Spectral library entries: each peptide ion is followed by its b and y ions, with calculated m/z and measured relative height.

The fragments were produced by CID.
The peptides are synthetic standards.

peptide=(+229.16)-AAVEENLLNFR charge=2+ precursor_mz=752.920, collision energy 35
301.207	559	b1
322.187	80	y2
372.244	809	b2
436.230	120	y3
453.246	10	y7^2
471.313	709	b3
549.314	190	y4
600.355	859	b4
662.398	190	y5
729.398	679	b5
776.441	829	y6
843.441	999	b6
905.484	879	y7
956.525	929	b7
1034.526	899	y8
1069.609	539	b8
1133.595	639	y9
1183.652	350	b9
1204.632	889	y10
1330.720	210	b10

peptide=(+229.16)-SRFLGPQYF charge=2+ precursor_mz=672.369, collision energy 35
317.202	20	b1
329.150	80	y2
367.232	20	b4^2
395.742	50	b5^2
444.269	80	b6^2
457.208	20	y3
473.303	50	b2
508.298	999	b7^2
514.272	10	y8^2
554.261	70	y4
589.830	769	b8^2
611.282	40	y5
620.372	40	b3
724.366	10	y6
733.456	130	b4
790.477	120	b5
871.435	20	y7
887.530	20	b6
1015.589	240	b7
1027.536	30	y8
1178.652	20	b8

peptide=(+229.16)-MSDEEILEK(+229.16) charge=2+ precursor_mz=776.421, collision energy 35
361.211	140	b1
376.276	410	y1
448.243	90	b2
505.318	260	y2
563.270	999	b3
618.402	340	y3
692.312	230	b4
731.486	330	y4
821.355	450	b5
860.529	220	y5
934.439	350	b6
989.572	769	y6
1047.523	280	b7
1104.599	100	y7
1176.566	350	b8
1191.631	300	y8

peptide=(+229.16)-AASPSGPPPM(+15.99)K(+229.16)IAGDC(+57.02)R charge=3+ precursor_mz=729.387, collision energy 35
335.150	555	y2
459.276	111	b3
700.383	111	b6
864.442	111	y14^2
894.488	389	b8
926.506	999	b15^2

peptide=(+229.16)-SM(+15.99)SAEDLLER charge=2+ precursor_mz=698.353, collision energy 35
317.202	30	b1
417.246	20	y3
464.238	20	b2
530.330	999	y4
551.270	20	b3
622.307	30	b4
645.357	190	y5
751.349	90	b5
774.399	20	y6
845.436	40	y7
866.376	609	b6
932.468	60	y8
979.460	100	b7
1079.504	10	y9
1092.544	60	b8
1221.587	130	b9

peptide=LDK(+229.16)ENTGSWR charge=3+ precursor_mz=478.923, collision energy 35
175.119	92	y1
229.118	172	b2
253.130	23	y4^2
293.692	195	b3^2
303.653	34	y5^2
358.213	276	b4^2
360.675	46	y6^2
361.198	80	y2
415.234	505	b5^2
425.196	80	y7^2
448.230	333	y3
465.758	356	b6^2
494.269	23	b7^2
505.252	999	y4
537.785	46	b8^2
586.376	321	b3
603.825	321	y8^2
606.299	643	y5
630.825	80	b9^2
661.339	149	y9^2
715.419	207	b4
720.342	253	y6
829.462	23	b5
849.385	23	y7

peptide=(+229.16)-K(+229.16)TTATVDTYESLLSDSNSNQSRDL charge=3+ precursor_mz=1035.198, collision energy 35
403.230	26	y3
430.784	26	b4^2
467.223	13	y8^2
481.308	53	b5^2
490.262	105	y4
530.842	66	b6^2
587.428	92	b1
588.355	447	b7^2
618.321	53	y5
638.879	197	b8^2
668.310	13	y12^2
688.476	26	b2
720.411	184	b9^2
732.363	92	y6
768.368	13	y14^2
784.932	683	b10^2
789.523	39	b3
819.396	868	y7
828.448	789	b11^2
832.890	26	y15^2
860.561	39	b4
884.990	710	b12^2
933.438	131	y8
941.532	999	b13^2
961.608	66	b5
985.048	315	b14^2
1020.470	210	y9
1022.459	26	y18^2
1042.562	105	b15^2
1060.677	66	b6
1071.993	13	y19^2
1086.078	105	b16^2
1135.497	329	y10
1143.099	118	b17^2
1175.704	92	b7
1186.615	131	b18^2
1222.529	815	y11
1243.637	92	b19^2
1259.083	13	y23^2
1276.751	53	b8
1307.666	263	b20^2
1335.614	381	y12
1351.182	79	b21^2
1429.233	26	b22^2
1439.815	39	b9
1448.698	66	y13
1535.730	118	y14
1568.857	53	b10
1655.889	13	b11
1664.772	53	y15
1768.973	13	b12
1827.836	13	y16
1928.883	26	y17

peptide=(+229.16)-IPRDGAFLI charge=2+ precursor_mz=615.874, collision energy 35
245.186	40	y2
343.254	320	b1
356.221	689	b4^2
384.732	20	b5^2
420.250	50	b6^2
493.785	400	b7^2
550.327	779	b8^2
596.408	40	b3
711.435	80	b4
839.494	40	b6
888.494	999	y8
986.562	160	b7
1099.646	70	b8

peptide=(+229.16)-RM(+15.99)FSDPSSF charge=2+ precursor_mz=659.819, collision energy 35
253.118	20	y2
340.150	10	y3
437.203	330	y4
441.721	999	b5^2
533.763	40	b7^2
577.279	50	b8^2
882.434	420	b5

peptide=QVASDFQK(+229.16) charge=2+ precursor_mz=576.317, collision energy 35
228.134	97	b2
299.171	81	b3
376.276	999	y1
383.718	16	y4^2
386.203	48	b4
427.234	161	y5^2
462.753	403	y6^2
501.230	129	b5
504.334	483	y2
512.287	193	y7^2
648.299	129	b6
651.403	322	y3
766.430	177	y4
776.357	97	b7
853.462	161	y5
924.499	258	y6
1023.567	16	y7

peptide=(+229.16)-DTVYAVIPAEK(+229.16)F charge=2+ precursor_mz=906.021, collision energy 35
345.197	50	b1
446.245	100	b2
523.344	140	y2
545.313	160	b3
652.387	50	y3
708.377	200	b4
723.424	20	y4
779.414	340	b5
820.477	999	y5
823.482	210	b11^2
878.482	549	b6
933.561	320	y6
991.566	509	b7
1032.629	160	y7
1103.666	190	y8
1159.656	10	b9
1266.729	210	y9
1288.699	30	b10
1365.798	40	y10
1466.846	40	y11